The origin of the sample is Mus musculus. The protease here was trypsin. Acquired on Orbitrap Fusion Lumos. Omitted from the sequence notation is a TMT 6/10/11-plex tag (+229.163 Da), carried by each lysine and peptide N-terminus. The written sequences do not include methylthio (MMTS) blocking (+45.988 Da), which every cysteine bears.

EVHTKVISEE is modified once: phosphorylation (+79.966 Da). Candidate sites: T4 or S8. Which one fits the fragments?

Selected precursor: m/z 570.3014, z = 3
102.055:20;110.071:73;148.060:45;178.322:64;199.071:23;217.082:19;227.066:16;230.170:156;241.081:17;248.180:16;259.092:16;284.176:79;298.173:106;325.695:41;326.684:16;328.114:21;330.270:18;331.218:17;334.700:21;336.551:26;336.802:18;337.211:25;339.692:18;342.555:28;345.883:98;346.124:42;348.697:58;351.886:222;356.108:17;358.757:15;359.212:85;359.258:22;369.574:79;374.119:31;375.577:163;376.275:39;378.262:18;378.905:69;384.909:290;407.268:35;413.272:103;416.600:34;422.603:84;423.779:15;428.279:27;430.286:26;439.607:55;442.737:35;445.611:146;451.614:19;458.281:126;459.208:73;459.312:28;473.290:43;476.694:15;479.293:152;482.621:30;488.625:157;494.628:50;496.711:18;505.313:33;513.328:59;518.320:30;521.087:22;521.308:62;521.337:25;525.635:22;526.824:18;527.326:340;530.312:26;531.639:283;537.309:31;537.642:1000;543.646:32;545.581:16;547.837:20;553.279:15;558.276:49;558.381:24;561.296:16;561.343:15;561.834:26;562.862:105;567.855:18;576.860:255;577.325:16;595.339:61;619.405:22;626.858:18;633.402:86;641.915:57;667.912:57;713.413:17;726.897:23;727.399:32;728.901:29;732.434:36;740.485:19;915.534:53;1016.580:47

Modified at S8: EVHTKVIS[Phospho]EE. The ion evidence from b5^2 at 527.326, b6^2 at 576.860 and b7^2 at 633.402 matches a modified S8 and not a modification on T4.

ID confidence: almost certain, 99%
Fragment annotation: {"148.060": "y1", "359.212": "b1", "458.281": "b2", "595.339": "b3", "298.173": "b3^2", "348.697": "b4^2", "527.326": "b5^2", "576.860": "b6^2", "633.402": "b7^2", "259.092": "y2-H2O", "346.124": "y3-H3PO4", "459.208": "y4-H3PO4", "558.276": "y5-H3PO4", "915.534": "y6-H3PO4", "1016.580": "y7-H3PO4", "626.858": "y9-H3PO4^2", "577.325": "b3-H2O", "339.692": "b4-H2O^2", "518.320": "b5-H2O^2", "567.855": "b6-H2O^2", "667.912": "b8-H3PO4^2", "732.434": "b9-H3PO4^2", "331.218": "a1", "430.286": "a2", "537.642": "precursor-H3PO4^3", "459.312": "internal TK", "558.381": "internal TKV", "102.055": "imm E", "110.071": "imm H", "230.170": "whole tag"}